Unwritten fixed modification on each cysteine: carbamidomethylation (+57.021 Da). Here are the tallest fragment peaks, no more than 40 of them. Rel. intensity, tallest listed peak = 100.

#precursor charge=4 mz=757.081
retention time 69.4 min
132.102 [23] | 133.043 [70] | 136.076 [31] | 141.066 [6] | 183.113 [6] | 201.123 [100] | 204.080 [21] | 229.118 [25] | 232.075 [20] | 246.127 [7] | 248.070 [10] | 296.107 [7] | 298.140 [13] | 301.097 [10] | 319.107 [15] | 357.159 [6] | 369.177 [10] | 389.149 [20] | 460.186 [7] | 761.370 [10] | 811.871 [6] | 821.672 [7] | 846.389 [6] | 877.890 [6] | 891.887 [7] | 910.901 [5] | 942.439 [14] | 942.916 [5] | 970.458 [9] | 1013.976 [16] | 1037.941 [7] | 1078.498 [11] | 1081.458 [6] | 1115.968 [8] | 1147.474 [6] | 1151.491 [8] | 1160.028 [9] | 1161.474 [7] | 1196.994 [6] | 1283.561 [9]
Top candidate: DLCASCYESGATTTRHTTDHPMQCIL
P(correct): 90%
Modifications: only the fixed ones; Measured neutral mass: 3024.295 Da; Termini: one end was not made by the enzyme
Ion assignments: 201.123 -> a2+; 133.043 -> Imm-C(cam); 136.076 -> Imm-Y; 229.118 -> b2+; 132.102 -> y1+; 204.080 -> internal CA-CO; 232.075 -> internal CA; 389.149 -> b3+; 1013.976 -> y18++; 319.107 -> internal CAS; 1078.498 -> y19++; 248.070 -> internal SC; 761.370 -> y6+; 301.097 -> internal CAS-H2O; 1160.028 -> y20++; 1283.561 -> y22++; 970.458 -> y17++; 460.186 -> b4+; 357.159 -> internal PMQ

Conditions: Protease: Asp-N. Acquired on Orbitrap Exploris 480 with HCD.